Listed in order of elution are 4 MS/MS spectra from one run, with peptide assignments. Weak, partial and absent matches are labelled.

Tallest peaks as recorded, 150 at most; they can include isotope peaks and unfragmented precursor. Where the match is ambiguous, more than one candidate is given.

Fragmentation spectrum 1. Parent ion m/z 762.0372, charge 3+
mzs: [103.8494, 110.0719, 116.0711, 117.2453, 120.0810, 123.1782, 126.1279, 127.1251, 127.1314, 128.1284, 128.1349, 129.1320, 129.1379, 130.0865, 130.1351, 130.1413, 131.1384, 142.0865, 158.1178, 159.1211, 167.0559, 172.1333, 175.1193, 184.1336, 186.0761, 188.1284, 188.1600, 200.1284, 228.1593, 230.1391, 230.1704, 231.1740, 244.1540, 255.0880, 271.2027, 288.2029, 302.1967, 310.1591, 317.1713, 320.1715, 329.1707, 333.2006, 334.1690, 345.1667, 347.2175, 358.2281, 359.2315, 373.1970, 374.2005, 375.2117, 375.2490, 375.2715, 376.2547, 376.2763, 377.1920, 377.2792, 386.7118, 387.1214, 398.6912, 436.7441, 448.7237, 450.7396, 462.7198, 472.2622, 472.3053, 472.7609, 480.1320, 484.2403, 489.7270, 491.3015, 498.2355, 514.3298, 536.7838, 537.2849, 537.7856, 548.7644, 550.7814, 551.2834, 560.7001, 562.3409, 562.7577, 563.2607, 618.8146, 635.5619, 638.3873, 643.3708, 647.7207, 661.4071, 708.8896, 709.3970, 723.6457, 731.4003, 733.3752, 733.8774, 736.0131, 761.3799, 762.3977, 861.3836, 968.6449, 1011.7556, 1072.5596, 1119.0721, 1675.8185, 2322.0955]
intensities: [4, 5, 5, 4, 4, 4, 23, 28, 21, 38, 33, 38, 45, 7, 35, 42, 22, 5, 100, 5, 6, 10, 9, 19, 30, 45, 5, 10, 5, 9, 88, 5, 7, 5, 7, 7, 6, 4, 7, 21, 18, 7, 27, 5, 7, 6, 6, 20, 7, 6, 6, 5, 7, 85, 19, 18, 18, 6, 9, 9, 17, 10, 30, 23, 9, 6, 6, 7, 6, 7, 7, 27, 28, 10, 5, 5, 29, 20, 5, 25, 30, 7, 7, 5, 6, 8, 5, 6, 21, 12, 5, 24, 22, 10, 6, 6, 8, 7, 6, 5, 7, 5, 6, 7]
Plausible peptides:
1. [TMT6plex]-QREEQAEPDGTEVADK[TMT6plex] and an aluminium ion in place of three protons (+23.958 Da), position not fixed by the fragments, probable, 90%
Explained peaks:
- reporter ion, 126.1279
- reporter ion, 127.1251
- reporter ion, 127.1314
- reporter ion, 128.1284
- reporter ion, 128.1349
- reporter ion, 129.1320
- reporter ion, 129.1379
- reporter ion, 130.1351
- reporter ion, 130.1413
- reporter ion, 131.1384
- whole tag, 230.1704
- whole tag M+1, 231.1740
- b3^2, 334.1690
- b1, 358.2281
- y1, 376.2763
- y1 M+1, 377.2792
- b4^2, 398.6912
- b5^2, 462.7198
- b6-NH3^2, 489.7270
- y2, 491.3015
- b6^2, 498.2355
- b2, 514.3298
- y3, 562.3409
- b7^2, 562.7577
- b7^2 M+1, 563.2607
- y4, 661.4071

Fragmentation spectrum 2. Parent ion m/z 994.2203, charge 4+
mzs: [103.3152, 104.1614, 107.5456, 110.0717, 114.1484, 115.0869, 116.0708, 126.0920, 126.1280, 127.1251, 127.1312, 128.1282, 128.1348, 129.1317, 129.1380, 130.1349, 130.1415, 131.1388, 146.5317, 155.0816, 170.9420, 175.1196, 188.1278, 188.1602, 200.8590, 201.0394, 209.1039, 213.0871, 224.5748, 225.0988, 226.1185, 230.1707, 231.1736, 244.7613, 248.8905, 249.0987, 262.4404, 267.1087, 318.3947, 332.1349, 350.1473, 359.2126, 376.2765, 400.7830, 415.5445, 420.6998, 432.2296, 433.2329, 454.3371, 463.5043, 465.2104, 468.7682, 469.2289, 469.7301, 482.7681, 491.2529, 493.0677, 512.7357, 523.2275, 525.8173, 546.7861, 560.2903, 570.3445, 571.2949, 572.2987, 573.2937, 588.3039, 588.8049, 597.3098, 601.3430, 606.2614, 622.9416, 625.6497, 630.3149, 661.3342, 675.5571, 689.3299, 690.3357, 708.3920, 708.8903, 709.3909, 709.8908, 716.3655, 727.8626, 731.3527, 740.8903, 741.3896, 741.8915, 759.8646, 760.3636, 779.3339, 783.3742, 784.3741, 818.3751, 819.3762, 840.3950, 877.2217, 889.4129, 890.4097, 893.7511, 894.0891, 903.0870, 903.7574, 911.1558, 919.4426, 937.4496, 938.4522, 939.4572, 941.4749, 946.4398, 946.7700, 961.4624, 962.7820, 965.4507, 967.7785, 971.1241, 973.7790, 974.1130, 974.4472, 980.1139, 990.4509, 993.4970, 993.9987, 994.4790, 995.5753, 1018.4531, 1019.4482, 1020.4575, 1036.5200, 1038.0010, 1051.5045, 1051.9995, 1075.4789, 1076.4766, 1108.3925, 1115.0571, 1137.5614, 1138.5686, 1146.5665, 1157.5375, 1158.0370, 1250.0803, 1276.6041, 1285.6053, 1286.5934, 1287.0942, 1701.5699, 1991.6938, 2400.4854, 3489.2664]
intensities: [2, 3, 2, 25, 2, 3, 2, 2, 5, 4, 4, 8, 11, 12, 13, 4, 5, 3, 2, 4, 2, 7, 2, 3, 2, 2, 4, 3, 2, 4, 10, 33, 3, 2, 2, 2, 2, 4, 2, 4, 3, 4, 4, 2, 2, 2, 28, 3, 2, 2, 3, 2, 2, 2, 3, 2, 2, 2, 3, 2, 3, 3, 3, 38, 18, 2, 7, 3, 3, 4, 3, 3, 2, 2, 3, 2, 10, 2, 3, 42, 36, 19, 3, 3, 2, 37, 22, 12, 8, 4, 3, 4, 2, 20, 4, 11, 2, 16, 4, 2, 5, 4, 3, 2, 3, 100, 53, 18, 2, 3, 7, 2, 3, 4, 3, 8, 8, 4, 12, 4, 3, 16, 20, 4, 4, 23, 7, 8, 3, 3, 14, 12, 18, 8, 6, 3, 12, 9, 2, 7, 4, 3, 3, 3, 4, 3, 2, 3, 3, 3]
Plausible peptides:
1. [TMT6plex]-SDQEEAEGPQAEEDK[TMT6plex]PDGQAHETVPGPDSHTAR isolated at M+1, confident, 99%
Explained peaks:
- immonium H, 110.0717
- reporter ion, 126.1280
- reporter ion, 127.1251
- reporter ion, 127.1312
- reporter ion, 128.1282
- reporter ion, 128.1348
- reporter ion, 129.1317
- reporter ion, 129.1380
- reporter ion, 130.1349
- reporter ion, 130.1415
- reporter ion, 131.1388
- internal GP, 155.0816
- y1, 175.1196
- internal AH, 209.1039
- internal PD, 213.0871
- internal SH, 225.0988
- internal PQ, 226.1185
- whole tag, 230.1707
- whole tag M+1, 231.1736
- internal HE-H2O, 249.0987
- internal HE, 267.1087
- y8^2, 420.6998
- b2, 432.2296
- b2 M+1, 433.2329
- y9^2, 469.2289
- y9^2 M+1, 469.7301
- b3, 560.2903
- internal DK[TMT6plex]P, 570.3445
- y5, 571.2949
- y5 M+1, 572.2987
- internal PDGQAH, 606.2614
- a4, 661.3342
- b4, 689.3299
- b4 M+1, 690.3357
- y7, 783.3742
- y7 M+1, 784.3741
- b5, 818.3751
- b5 M+1, 819.3762
- y8, 840.3950
- b6, 889.4129
- b6 M+1, 890.4097
- b21^3, 903.0870
- y9-H2O, 919.4426
- y9, 937.4496
- y9 M+1, 938.4522
- y9 M+2, 939.4572
- b7, 1018.4531
- b7 M+1, 1019.4482
- b7 M+2, 1020.4575
- y10, 1036.5200
- b15^2, 1051.5045
- b15^2 M+1, 1051.9995
- b8, 1075.4789
- b8 M+1, 1076.4766
- y19^2, 1115.0571
- y11, 1137.5614
- y11 M+1, 1138.5686
- b17^2, 1157.5375
- b17^2 M+1, 1158.0370
- b19^2, 1250.0803
- b20-H2O^2, 1276.6041
- b20^2, 1285.6053

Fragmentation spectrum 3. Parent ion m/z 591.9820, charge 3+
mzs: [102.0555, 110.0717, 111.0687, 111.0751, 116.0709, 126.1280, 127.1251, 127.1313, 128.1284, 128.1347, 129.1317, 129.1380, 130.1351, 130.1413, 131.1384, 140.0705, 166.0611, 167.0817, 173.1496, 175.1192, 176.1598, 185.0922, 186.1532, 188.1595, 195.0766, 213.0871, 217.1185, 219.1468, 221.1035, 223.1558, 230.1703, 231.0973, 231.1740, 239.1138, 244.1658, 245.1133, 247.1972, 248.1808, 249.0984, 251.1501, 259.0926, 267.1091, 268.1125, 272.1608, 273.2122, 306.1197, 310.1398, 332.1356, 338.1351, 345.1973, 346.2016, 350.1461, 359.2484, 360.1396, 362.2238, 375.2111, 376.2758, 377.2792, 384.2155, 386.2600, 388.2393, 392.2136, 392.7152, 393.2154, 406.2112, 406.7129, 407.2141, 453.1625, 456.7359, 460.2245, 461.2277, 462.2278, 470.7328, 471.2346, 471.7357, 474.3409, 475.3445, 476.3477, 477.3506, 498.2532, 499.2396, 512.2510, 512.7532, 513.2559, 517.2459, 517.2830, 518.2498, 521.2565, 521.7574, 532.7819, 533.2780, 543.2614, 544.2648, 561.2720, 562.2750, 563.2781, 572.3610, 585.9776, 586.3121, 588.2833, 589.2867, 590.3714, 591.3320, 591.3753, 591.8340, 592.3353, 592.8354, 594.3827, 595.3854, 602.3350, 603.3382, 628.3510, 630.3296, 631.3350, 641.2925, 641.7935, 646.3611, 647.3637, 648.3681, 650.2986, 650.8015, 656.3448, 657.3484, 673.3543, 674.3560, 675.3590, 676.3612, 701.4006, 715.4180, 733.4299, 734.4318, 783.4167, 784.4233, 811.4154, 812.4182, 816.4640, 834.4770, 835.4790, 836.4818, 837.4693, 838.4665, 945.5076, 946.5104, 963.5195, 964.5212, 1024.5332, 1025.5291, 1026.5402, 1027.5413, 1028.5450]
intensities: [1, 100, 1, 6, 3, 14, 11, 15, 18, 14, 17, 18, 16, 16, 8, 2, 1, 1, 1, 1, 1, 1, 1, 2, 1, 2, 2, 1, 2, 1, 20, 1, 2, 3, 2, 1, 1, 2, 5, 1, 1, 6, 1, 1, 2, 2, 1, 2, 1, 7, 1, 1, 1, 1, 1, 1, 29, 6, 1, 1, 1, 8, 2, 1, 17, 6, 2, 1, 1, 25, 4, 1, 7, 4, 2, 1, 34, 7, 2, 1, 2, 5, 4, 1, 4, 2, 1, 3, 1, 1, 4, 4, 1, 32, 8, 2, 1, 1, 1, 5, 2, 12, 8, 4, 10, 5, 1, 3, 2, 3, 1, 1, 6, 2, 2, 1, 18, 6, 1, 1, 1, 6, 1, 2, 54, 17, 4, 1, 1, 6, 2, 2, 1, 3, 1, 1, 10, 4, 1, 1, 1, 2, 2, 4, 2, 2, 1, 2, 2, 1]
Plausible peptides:
1. [TMT6plex]-DDTLHETE[Methyl]DVK[TMT6plex], probable, 90%
Explained peaks:
- immonium E, 102.0555
- immonium H, 110.0717
- immonium H M+1, 111.0751
- reporter ion, 126.1280
- reporter ion, 127.1251
- reporter ion, 127.1313
- reporter ion, 128.1284
- reporter ion, 128.1347
- reporter ion, 129.1317
- reporter ion, 129.1380
- reporter ion, 130.1351
- reporter ion, 130.1413
- reporter ion, 131.1384
- internal ET-H2O, 213.0871
- internal TE[Methyl]-CO, 217.1185
- internal LH-CO, 223.1558
- whole tag, 230.1703
- internal ET, 231.0973
- whole tag M+1, 231.1740
- internal HE-CO, 239.1138
- internal TE[Methyl], 245.1133
- internal HE-H2O, 249.0984
- internal LH, 251.1501
- internal E[Methyl]D, 259.0926
- internal HE, 267.1091
- internal HE M+1, 268.1125
- b1, 345.1973
- b1 M+1, 346.2016
- y1-NH3, 359.2484
- internal TE[Methyl]D, 360.1396
- y1, 376.2758
- y1 M+1, 377.2792
- b5^2, 406.2112
- b5^2 M+1, 406.7129
- b5^2 M+2, 407.2141
- b2, 460.2245
- b2 M+1, 461.2277
- b2 M+2, 462.2278
- b6^2, 470.7328
- b6^2 M+1, 471.2346
- b6^2 M+2, 471.7357
- y2, 475.3445
- y2 M+1, 476.3477
- y2 M+2, 477.3506
- b7-H2O^2, 512.2510
- b7-H2O^2 M+1, 512.7532
- b7-H2O^2 M+2, 513.2559
- b7^2, 521.2565
- b7^2 M+1, 521.7574
- a3, 533.2780
- b3-H2O, 543.2614
- b3-H2O M+1, 544.2648
- b3, 561.2720
- b3 M+1, 562.2750
- b3 M+2, 563.2781
- y3-H2O, 572.3610
- prec-H2O^3, 585.9776
- prec-H2O^3 M+1, 586.3121
- y3, 590.3714
- y3 M+1, 591.3753
- b9-H2O^2, 641.2925
- b9-H2O^2 M+1, 641.7935
- a4, 646.3611
- a4 M+1, 647.3637
- a4 M+2, 648.3681
- b9^2, 650.2986
- b9^2 M+1, 650.8015
- b4-H2O, 656.3448
- b4-H2O M+1, 657.3484
- b4, 674.3560
- b4 M+1, 675.3590
- b4 M+2, 676.3612
- y4-H2O, 715.4180
- y4, 733.4299
- y4 M+1, 734.4318
- a5, 783.4167
- a5 M+1, 784.4233
- b5, 811.4154
- b5 M+1, 812.4182
- y5-H2O, 816.4640
- y5, 834.4770
- y5 M+1, 835.4790
- y5 M+2, 836.4818
- y6-H2O, 945.5076
- y6-H2O M+1, 946.5104
- y6, 963.5195
- y6 M+1, 964.5212

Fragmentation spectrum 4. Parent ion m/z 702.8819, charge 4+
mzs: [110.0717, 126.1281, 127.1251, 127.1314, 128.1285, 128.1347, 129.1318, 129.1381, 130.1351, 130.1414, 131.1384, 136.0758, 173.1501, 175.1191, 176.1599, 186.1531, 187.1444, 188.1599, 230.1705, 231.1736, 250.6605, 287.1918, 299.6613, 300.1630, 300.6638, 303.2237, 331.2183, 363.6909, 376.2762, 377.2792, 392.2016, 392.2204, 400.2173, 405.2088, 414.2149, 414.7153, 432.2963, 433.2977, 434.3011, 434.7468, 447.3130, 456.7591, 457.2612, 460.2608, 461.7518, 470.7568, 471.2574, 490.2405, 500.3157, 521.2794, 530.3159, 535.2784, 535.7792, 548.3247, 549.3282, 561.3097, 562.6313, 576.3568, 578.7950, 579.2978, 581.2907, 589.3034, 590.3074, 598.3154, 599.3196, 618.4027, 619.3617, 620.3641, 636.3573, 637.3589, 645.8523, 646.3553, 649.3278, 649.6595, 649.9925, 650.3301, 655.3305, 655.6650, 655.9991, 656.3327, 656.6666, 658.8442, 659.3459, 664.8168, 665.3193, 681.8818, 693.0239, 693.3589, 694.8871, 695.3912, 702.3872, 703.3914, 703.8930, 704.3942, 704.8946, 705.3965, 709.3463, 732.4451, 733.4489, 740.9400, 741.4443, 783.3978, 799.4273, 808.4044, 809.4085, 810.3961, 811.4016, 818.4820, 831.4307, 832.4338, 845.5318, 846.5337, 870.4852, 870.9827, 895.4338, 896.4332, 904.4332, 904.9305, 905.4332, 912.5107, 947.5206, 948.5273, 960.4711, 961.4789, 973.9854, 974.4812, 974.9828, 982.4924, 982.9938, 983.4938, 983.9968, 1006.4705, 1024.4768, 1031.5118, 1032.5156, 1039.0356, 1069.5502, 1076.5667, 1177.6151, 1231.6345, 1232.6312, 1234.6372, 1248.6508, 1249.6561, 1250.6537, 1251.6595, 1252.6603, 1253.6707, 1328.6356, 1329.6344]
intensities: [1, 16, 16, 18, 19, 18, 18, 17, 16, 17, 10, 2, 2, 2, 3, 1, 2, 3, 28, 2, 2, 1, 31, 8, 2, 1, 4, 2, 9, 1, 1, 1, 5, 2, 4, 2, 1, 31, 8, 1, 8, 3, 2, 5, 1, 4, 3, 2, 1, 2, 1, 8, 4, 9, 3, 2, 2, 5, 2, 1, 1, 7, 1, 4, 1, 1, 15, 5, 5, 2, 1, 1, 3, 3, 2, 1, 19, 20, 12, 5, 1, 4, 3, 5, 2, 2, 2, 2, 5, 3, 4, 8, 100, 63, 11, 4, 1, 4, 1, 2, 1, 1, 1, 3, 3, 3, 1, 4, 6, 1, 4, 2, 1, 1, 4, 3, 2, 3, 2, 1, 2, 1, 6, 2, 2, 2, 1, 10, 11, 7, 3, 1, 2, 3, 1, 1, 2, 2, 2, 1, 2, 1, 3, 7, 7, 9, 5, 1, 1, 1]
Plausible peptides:
1. [TMT6plex]-RD[Dehydrated]DQTLESGDK[TMT6plex]YDIIADGK[TMT6plex], possible, 45%
2. [TMT6plex]-RDD[Dehydrated]QTLESGDK[TMT6plex]YDIIADGK[TMT6plex], possible, 45%
Explained peaks (best match):
- reporter ion, 126.1281
- reporter ion, 127.1251
- reporter ion, 127.1314
- reporter ion, 128.1285
- reporter ion, 128.1347
- reporter ion, 129.1318
- reporter ion, 129.1381
- reporter ion, 130.1351
- reporter ion, 130.1414
- reporter ion, 131.1384
- immonium Y, 136.0758
- whole tag, 230.1705
- whole tag M+1, 231.1736
- b3^2, 299.6613
- b3^2 M+1, 300.1630
- b3^2 M+2, 300.6638
- b4^2, 363.6909
- y1, 376.2762
- y1 M+1, 377.2792
- b5-H2O^2, 405.2088
- b5^2, 414.2149
- b5^2 M+1, 414.7153
- y2, 433.2977
- y2 M+1, 434.3011
- b6-H2O^2, 461.7518
- b6^2, 470.7568
- b6^2 M+1, 471.2574
- y3-H2O, 530.3159
- b7^2, 535.2784
- b7^2 M+1, 535.7792
- y3, 548.3247
- y3 M+1, 549.3282
- b11^3, 562.6313
- b8^2, 578.7950
- b8^2 M+1, 579.2978
- b3-NH3, 581.2907
- b3, 598.3154
- b3 M+1, 599.3196
- y4, 619.3617
- y4 M+1, 620.3641
- internal DK[TMT6plex]Y, 636.3573
- internal DK[TMT6plex]Y M+1, 637.3589
- b13^3, 655.3305
- b13^3 M+1, 655.6650
- b13^3 M+2, 655.9991
- b13^3 M+3, 656.3327
- b10^2, 664.8168
- b10^2 M+1, 665.3193
- b14^3, 693.0239
- b14^3 M+1, 693.3589
- b4-NH3, 709.3463
- y5, 732.4451
- y5 M+1, 733.4489
- y9^2, 740.9400
- y9^2 M+1, 741.4443
- b5-H2O, 809.4085
- b5-NH3, 810.3961
- b5-NH3 M+1, 811.4016
- y6, 845.5318
- y6 M+1, 846.5337
- y12^2, 870.4852
- y12^2 M+1, 870.9827
- b13-NH3^2, 973.9854
- b13-NH3^2 M+1, 974.4812
- b13-NH3^2 M+2, 974.9828
- b13^2, 982.4924
- b13^2 M+1, 982.9938
- b13^2 M+2, 983.4938
- b13^2 M+3, 983.9968
- b14^2, 1039.0356
- b7, 1069.5502
- b10, 1328.6356
- b10 M+1, 1329.6344

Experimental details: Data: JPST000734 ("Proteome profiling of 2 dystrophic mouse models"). The sample originates from Mus musculus. Conditions of this sample: strain: C57BL/6 background; material: tibialis anterior muscle; health: mixed: healthy and Duchenne muscular dystrophy models; multiplexed genotypes: wild type, mdx, mdx52 (3 mice each); fraction: IEF fraction 24. Digestion of the proteins employed trypsin. For these measurements the instrument was Q Exactive and fragmentation was done by HCD.